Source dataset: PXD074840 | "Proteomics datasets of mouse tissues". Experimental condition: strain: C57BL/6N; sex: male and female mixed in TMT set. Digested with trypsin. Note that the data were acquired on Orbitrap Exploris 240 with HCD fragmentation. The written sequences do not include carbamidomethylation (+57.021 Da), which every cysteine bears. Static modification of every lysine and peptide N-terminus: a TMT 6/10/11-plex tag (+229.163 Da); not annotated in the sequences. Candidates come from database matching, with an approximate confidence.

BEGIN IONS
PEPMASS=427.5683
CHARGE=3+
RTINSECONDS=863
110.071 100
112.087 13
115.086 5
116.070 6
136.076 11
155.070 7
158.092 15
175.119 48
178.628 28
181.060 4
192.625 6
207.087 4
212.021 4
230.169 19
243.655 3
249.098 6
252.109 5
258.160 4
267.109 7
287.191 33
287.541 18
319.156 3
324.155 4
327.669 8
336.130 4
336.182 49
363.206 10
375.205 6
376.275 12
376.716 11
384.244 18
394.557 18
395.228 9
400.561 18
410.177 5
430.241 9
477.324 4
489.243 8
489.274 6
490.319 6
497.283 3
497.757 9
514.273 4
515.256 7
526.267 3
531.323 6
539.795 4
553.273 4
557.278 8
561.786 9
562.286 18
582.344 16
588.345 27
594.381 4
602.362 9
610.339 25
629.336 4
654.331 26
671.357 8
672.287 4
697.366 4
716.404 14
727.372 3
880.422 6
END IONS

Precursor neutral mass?
1279.683 Da, where the mass equals 3 times (m/z − 1.00728).

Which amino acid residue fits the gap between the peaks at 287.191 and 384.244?
The spacing comes out at 97.053. That corresponds to proline (P), residue mass 97.053.

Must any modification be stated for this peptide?
No modification to report.

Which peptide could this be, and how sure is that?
{"GPPEPNRER": "98%"}

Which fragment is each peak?
112.087 Imm-R-17, 158.092 y1-17, 175.119 y1, 230.169 whole tag, 287.191 b1, 324.155 internal PPE, 327.669 y5-17^2, 336.182 y5^2, 384.244 b2, 489.243 y8-17^2, 489.274 b7^2, 497.757 y8^2, 557.278 y4-17, 582.344 a4, 610.339 b4, 654.331 y5-17, 671.357 y5, 880.422 y7-17

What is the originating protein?
Solute carrier family 35 (UDP-N-acetylglucosamine (UDP-GlcNAc) transporter), member 3 (Slc35a3, E9Q3V2), residues 51 to 59.

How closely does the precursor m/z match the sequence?
With a calculated m/z of 427.5685, the error comes to -0.4 ppm.

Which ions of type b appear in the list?
b1, b2, b4 and b7.